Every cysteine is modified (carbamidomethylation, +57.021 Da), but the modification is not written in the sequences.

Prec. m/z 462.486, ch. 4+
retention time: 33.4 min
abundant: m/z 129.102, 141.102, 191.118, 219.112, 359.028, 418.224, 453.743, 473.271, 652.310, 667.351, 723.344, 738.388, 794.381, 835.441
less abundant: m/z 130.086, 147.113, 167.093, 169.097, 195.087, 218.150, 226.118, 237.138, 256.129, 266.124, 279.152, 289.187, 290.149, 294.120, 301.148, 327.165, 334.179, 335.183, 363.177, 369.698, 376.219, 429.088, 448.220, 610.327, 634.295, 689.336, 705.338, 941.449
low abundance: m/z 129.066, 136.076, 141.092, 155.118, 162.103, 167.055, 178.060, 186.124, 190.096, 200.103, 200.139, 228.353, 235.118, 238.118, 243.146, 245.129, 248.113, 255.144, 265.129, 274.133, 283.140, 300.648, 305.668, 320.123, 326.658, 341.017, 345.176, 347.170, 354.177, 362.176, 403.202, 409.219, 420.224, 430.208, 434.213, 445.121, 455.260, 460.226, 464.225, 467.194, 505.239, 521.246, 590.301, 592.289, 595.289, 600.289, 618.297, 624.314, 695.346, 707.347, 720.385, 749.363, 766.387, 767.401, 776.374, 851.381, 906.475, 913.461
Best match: KGDFFGAAFAPAGHPSAAK
Probability: 0.99
Mods: none; Molecular formula: C86H123N23O23; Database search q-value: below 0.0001; Neutral mass: 1845.915 Da; Residues whose order the peaks leave open: K1-G2
What each peak is:
418.224	y9²⁺
473.271	y5
191.118	internal AF-CO
723.344	b7
794.381	b8
738.388	y8
219.112	internal AF
129.102	y1-H2O
652.310	b6
453.743	y10²⁺
667.351	y7
835.441	y9
169.097	b2-NH3
363.177	internal PAGH
448.220	b4
147.113	y1
279.152	y9³⁺
130.086	y1-NH3
369.698	y8²⁺
327.165	internal PSAA
167.093	internal GH-CO
237.138	y5²⁺
941.449	b9
218.150	y2
226.118	internal PAG
301.148	b3
334.179	y7²⁺
376.219	y4
290.149	internal AAF
195.087	internal GH
266.124	internal AGH
610.327	y6
634.295	b6-H2O
256.129	internal PSA
289.187	y3
705.338	b7-H2O
409.219	y9-H2O²⁺
455.260	y5-H2O
283.140	b3-H2O
430.208	b4-H2O
200.103	internal GAA
906.475	y10
766.387	a8
624.314	a6
695.346	a7
420.224	a4
305.668	y6²⁺
320.123	internal GDF
460.226	internal PAGHP
595.289	b5
238.118	internal PSA-H2O
347.170	internal FGAA
129.066	internal GA
326.658	b6²⁺
235.118	internal HP
362.176	b7²⁺
186.124	b2
776.374	b8-H2O
720.385	y8-H2O
913.461	a9
467.194	internal GDFF
200.139	y2-H2O

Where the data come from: The material is from Caulobacter vibrioides. Sample conditions: strain: NA1000 derivative; material: cells; extract: anti-FLAG co-immunoprecipitation after formaldehyde crosslinking. Peptides were produced with trypsin as the protease. Instrument and fragmentation method: Q Exactive Plus, HCD.